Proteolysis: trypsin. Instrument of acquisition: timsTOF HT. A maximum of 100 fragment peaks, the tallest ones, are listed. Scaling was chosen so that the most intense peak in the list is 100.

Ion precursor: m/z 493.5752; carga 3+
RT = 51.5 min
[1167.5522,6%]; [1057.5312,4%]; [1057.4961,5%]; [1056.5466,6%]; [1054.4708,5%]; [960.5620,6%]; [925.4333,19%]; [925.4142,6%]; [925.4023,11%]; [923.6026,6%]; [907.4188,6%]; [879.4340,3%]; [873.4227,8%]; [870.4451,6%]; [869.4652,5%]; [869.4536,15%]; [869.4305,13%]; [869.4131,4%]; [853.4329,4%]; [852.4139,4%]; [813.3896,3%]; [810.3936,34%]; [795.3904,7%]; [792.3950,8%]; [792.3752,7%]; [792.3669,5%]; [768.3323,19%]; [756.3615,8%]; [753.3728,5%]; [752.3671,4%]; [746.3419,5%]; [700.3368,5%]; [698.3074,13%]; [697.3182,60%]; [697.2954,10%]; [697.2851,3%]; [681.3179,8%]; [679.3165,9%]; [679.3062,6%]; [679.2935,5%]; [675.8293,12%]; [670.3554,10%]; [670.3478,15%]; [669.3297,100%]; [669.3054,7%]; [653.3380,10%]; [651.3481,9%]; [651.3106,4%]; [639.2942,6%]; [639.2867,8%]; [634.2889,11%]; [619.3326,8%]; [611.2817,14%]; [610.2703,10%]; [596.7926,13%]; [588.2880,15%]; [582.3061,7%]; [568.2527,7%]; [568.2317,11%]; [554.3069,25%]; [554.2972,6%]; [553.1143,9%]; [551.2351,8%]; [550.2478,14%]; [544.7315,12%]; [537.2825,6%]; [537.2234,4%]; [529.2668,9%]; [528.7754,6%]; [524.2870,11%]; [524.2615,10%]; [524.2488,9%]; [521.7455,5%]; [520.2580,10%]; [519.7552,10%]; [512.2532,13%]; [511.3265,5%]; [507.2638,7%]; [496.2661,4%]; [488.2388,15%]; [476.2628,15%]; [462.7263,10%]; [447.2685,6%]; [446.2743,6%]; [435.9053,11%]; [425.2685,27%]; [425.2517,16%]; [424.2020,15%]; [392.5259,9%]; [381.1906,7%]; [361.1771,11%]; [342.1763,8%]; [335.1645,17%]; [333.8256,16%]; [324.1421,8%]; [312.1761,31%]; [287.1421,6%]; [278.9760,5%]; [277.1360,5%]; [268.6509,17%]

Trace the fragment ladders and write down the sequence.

Precursor record: m/z 493.5752 | charge 3+ | neutral mass 1477.704 Da.

y ions read from the C-terminal end; the starting point is water plus a proton (19.018):
y2 312.1761: +293.1583 = a mass that would fit H + R
y3 425.2685: +113.0924 = L/I
y4 554.3069: +129.0384 = E
y5 669.3297: +115.0228 = D
y7 869.4536: +200.1239 = a mass that would fit L/I + S, or T + V
From: last y ion; to: whole peptide (MH+); difference: 609.26 = an open gap

b series (read from the N-terminus; start 1.007, a proton):
b(n) 287.1421: +286.1348 = an open gap
b(n) 424.2020: +137.0599 = H
b(n) 610.2703: +186.0683 = W
b(n) 697.3182: +87.0479 = S
b(n) 810.3936: +113.0754 = L/I
b(n) 925.4142: +115.0206 = D
b(n) 1054.4708: +129.0566 = E
b(n) 1167.5522: +113.0814 = L/I
MH+ - H2O - last b ion: 293.15 = a mass that would fit H + R

Sequence with mass gaps: [gap 286.1348]HWSLDEL[gap 293.1583]. Any L could be I.

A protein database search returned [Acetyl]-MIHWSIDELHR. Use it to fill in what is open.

286.1348 = [Acetyl]-MI (calculated 286.135)
293.1583 = HR (calculated 293.160)
The peptide's calculated mass is 1477.714 Da.

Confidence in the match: 0.99
Labelled peaks: y2 312.1761, y3 425.2685, y4 554.3069, y5 669.3297, y5(2+) 335.1645, y7 869.4536, y9(2+) 596.7926, y10(2+) 653.3380, b2 287.1421, b3 424.2020, b4 610.2703, b5 697.3182, b6 810.3936, b7 925.4142, b8 1054.4708, b9 1167.5522, y4-NH3 537.2825, y4-H2O(2+) 268.6509, y5-H2O 651.3106, y7-NH3 852.4139, y8-NH3(2+) 519.7552, y9-NH3(2+) 588.2880, b5-H2O 679.3062, b6-H2O 792.3950, b7-H2O 907.4188, int. IHWS 524.2615, y8-NH3(2+) 13C 520.2580